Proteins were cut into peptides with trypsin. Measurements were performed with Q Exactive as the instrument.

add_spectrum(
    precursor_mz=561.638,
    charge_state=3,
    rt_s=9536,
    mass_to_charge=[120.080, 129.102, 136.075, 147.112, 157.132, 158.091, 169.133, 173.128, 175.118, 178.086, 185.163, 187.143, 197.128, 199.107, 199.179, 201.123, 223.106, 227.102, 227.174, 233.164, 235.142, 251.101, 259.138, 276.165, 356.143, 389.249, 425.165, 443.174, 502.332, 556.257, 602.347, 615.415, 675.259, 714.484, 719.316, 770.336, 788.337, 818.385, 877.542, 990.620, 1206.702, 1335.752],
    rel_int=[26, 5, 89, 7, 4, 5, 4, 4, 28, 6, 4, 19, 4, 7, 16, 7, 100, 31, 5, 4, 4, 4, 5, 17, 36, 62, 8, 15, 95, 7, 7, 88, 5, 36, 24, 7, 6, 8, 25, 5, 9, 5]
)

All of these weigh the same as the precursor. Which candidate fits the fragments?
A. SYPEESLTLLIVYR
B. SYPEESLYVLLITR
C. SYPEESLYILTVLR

Chosen: B (SYPEESLYVLLITR).

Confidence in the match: 0.99
Marked peaks: 136.075 [imm Y], 158.091 [y1-NH3], 173.128 [int(SL-CO)], 175.118 [y1], 199.107 [int(PE-CO)], 199.179 [int(LL-CO)], 201.123 [int(SL)], 223.106 [a2], 227.102 [int(PE)], 227.174 [int(LL)], 251.101 [b2], 259.138 [y2-NH3], 276.165 [y2], 356.143 [int(PEE)], 389.249 [y3], 443.174 [int(PEES)], 502.332 [y4], 556.257 [int(PEESL)], 615.415 [y5], 675.259 [b6-H2O], 714.484 [y6], 719.316 [int(PEESLY)], 788.337 [b7-H2O], 877.542 [y7], 990.620 [y8], 1206.702 [y10], 1335.752 [y11]